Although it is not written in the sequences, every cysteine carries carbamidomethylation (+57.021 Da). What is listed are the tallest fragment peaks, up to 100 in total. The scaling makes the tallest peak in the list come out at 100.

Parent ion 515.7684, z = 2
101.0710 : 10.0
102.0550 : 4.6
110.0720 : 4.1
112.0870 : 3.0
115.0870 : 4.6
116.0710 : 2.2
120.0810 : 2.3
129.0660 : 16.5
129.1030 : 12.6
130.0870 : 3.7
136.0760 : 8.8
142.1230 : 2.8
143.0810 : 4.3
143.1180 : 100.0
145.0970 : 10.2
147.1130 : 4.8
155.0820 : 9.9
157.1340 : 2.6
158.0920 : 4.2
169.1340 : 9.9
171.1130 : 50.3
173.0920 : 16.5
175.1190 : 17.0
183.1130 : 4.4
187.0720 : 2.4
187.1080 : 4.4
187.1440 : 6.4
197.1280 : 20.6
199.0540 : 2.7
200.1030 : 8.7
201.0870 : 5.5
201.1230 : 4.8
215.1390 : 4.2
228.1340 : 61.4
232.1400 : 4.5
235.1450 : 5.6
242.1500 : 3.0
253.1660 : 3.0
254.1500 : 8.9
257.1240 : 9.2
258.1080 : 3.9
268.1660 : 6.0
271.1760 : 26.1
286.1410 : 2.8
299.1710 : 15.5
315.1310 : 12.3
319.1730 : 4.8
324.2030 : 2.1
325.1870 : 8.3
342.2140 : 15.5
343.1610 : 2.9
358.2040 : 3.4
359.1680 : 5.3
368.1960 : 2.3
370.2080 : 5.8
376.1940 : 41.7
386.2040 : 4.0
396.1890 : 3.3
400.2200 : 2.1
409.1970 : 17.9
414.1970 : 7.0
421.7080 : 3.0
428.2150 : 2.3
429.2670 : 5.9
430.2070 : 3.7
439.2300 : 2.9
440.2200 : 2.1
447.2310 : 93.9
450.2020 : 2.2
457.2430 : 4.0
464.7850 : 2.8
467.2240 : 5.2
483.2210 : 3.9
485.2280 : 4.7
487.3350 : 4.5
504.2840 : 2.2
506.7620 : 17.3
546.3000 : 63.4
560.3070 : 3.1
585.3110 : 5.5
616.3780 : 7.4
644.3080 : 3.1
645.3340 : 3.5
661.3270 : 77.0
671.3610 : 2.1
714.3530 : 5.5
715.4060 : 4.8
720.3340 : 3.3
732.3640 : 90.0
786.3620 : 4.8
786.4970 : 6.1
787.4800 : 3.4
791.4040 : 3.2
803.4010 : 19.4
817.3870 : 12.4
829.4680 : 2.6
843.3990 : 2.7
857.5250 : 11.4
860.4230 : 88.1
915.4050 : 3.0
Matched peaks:
101.0710 int(GA-CO)
112.0870 imm. R-NH3
115.0870 int(AA-CO)
129.0660 int(GA)
143.0810 int(AA)
143.1180 a2
158.0920 y1-NH3
171.1130 b2
175.1190 y1
187.0720 int(AD)
200.1030 int(GAA)
228.1340 b3
232.1400 y2
242.1500 int(LGA)
258.1080 int(AAD)
271.1760 a4
286.1410 int(ADV)
299.1710 b4
315.1310 int(GAAD)
319.1730 y3
342.2140 a5
343.1610 int(DVAG)
359.1680 y4-NH3
370.2080 b5
376.1940 y4
421.7080 y10-H2O^2
430.2070 y5-NH3
447.2310 y5
467.2240 b6-H2O
506.7620 precursor-H2O^2
546.3000 y6
661.3270 y7
714.3530 y8-H2O
732.3640 y8
803.4010 y9
843.3990 y10-NH3
860.4230 y10
Peptide: GLGAADVAGSGR (0.99)
Modified residues: none
Molecular formula: C41H71N15O16
Intensity explained: 72%
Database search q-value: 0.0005
Measured neutral mass: 1029.522 Da
Residues whose order the peaks leave open: G1-L2

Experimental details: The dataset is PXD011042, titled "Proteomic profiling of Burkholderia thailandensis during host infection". Organisms in this study: Homo sapiens and Burkholderia thailandensis. Enzyme used for proteolysis: trypsin. For these measurements the instrument was Q Exactive.